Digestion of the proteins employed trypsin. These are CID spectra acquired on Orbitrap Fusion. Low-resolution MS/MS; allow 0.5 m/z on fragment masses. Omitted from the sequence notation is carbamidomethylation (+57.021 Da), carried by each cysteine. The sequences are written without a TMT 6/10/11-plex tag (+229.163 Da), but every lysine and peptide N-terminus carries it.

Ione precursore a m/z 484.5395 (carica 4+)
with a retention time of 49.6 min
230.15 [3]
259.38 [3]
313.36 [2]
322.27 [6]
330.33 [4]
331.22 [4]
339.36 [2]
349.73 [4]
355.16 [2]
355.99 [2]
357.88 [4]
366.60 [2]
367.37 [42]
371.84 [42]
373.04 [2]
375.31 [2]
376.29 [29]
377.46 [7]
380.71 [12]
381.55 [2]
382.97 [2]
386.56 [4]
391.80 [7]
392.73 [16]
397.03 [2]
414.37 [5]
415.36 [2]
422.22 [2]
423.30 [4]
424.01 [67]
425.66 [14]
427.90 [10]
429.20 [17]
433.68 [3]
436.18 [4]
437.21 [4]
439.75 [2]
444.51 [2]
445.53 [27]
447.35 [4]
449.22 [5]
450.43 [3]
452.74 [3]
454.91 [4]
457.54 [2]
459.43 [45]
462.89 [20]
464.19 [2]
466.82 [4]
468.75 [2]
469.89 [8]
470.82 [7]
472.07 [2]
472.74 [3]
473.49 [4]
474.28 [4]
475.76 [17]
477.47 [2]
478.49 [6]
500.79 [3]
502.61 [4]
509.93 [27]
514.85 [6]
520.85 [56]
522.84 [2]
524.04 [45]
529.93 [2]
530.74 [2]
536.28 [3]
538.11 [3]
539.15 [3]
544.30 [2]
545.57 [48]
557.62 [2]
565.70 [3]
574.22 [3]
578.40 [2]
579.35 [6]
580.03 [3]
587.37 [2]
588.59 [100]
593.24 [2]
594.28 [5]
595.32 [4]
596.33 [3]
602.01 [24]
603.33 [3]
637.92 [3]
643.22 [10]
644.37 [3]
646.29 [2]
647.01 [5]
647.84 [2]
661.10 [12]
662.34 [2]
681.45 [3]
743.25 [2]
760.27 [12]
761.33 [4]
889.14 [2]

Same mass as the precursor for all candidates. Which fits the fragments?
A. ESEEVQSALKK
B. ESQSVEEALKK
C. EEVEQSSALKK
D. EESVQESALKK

B, sequence ESQSVEEALKK.

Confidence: confident
Labelled peaks:
ion	m/z
y2(2+)	367.37
b5-H2O(2+)	371.84
y1	376.29
y1 isotope	377.46
b5(2+)	380.71
y6(3+)	392.73
y3(2+)	424.01
y7(3+)	425.66
b6(2+)	445.53
y4(2+)	459.43
b7(2+)	509.93
y5(2+)	524.04
b8(2+)	545.57
b3	574.22
y6(2+)	588.59
b9(2+)	602.01
b4-H2O	643.22
b4-H2O isotope	644.37
b4	661.10
b5	760.27
b5 isotope	761.33